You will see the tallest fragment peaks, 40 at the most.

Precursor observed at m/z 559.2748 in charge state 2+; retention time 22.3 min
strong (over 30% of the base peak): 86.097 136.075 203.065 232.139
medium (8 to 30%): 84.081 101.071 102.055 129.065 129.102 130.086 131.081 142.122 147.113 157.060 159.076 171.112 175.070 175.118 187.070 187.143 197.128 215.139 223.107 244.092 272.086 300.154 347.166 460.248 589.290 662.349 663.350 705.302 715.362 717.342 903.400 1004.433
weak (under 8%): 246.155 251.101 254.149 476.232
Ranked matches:
1. LTGEQEIN(deam)GR [high, 99%]
Molecular formula: C45H76N14O19 | Calculated mass: 1116.5411 Da | Bond coverage: 7 of 9 | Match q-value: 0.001 | Source protein: Putative DNA mismatch repair protein, MutS family (NITMOv2_1078, A0A0K2G9H6) | Observed mass: 1116.535 Da | Residues whose order the peaks leave open: L1-T2, G3-E4
Assigned peaks: 175.118 is y1, 232.139 is y2, 347.166 is y3, 460.248 is y4, 589.290 is y5, 717.342 is y6, 903.400 is y8, 215.139 is b2, 197.128 is b2-18, 254.149 is b3-18, 187.143 is a2, 131.081 is int(TG-28), 159.076 is int(TG), 187.070 is int(GE), 86.097 is imm L/I, 101.071 is imm Q, 102.055 is imm E

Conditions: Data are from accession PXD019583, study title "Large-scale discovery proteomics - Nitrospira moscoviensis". The biological material was derived from Nitrospira moscoviensis. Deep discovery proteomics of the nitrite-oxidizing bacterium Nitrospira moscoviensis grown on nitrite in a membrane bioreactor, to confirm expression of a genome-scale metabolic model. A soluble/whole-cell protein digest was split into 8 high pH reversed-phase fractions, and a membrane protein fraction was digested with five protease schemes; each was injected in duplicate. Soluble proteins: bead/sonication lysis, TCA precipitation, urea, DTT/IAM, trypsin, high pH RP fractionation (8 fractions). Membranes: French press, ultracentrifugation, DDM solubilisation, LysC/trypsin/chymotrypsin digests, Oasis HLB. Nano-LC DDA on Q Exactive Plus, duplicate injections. Sample conditions: run type: fraction series; strain: M-1; genome: NZ_CP011801.1; material: cells; medium: NOB mineral salts medium with nitrite; setting: membrane bioreactor, steady state; extract: soluble protein fraction, high pH reversed-phase fractionated; fraction: high pH fraction 1. The proteins had been digested by trypsin.